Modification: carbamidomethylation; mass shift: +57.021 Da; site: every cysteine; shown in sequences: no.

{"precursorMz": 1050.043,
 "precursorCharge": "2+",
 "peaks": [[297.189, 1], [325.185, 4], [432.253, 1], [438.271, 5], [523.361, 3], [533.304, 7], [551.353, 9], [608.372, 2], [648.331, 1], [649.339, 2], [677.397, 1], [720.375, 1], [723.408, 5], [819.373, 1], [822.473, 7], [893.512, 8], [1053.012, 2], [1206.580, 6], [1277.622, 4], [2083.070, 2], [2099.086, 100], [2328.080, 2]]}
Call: PGGLLLGDVAPNFEAN[Deamidated]TTVGR [very strong]
Elemental formula: C92H147N25O31; Monoisotopic mass: 2098.0695 Da; Matched intensity: 93%; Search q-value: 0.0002; Organism: Homo sapiens
Peak assignments:
* 325.185 = b4+
* 432.253 = y4+
* 438.271 = b5+
* 523.361 = a6+
* 533.304 = y5+
* 551.353 = b6+
* 608.372 = b7+
* 648.331 = y6+
* 723.408 = b8+
* 822.473 = b9+
* 893.512 = b10+
* 1206.580 = y11+
* 1277.622 = y12+
* 2099.086 = parent+

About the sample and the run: The sample derives from Homo sapiens. The peptides come from proteins digested with trypsin. The mass spectrometer was timsTOF Pro. Charge deconvolution was applied to those fragments whose charge was readable.